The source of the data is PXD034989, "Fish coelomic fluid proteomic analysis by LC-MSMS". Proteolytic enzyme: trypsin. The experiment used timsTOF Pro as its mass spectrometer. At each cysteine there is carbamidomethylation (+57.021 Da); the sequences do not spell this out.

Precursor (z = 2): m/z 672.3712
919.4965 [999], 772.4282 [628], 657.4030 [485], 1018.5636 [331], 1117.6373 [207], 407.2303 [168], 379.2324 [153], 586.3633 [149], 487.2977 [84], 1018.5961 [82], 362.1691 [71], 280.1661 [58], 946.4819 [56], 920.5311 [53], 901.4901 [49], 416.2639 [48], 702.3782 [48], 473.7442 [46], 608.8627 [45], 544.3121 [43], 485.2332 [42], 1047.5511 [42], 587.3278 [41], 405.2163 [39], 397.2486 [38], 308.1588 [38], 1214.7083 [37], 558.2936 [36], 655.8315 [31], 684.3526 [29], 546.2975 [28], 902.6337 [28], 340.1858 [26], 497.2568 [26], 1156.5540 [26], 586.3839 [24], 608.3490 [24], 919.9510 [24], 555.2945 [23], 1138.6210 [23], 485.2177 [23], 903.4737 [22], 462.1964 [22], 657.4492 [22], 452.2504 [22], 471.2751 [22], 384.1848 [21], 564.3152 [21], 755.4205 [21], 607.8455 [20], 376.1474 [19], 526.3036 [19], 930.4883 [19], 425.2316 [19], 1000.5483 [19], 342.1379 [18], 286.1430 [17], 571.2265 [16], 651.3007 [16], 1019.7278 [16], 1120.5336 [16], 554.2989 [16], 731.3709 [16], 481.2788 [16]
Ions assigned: 416.2639 = y_3 +QIR, 487.2977 = y_4 +A, 586.3633 = y_5 +V, 657.4030 = y_6 +A, 772.4282 = y_7 +D, 919.4965 = y_8 +F, 1018.5636 = y_9 +V, 1117.6373 = y_10 +V, 607.8455 = y_11 2+ +P, 901.4901 = y_8-H2O, 1000.5483 = y_9-H2O, 308.1588 = b_3-H2O, 407.2303 = b_4-H2O, 554.2989 = b_5-H2O, 362.1691 = internal-VFD, 558.2936 = internal-PVVFD, 608.3490 = y_11 2+ 13C
Proposed peptide: EPVVFDAVAQIR
Confidence: 99%
Modified residues: none; Elemental formula: C61H98N16O18; Calculated monoisotopic mass: 1342.7245 Da; Explained intensity: 69%; Backbone bonds with an ion: 9 of 11; Observed mass: 1342.728 Da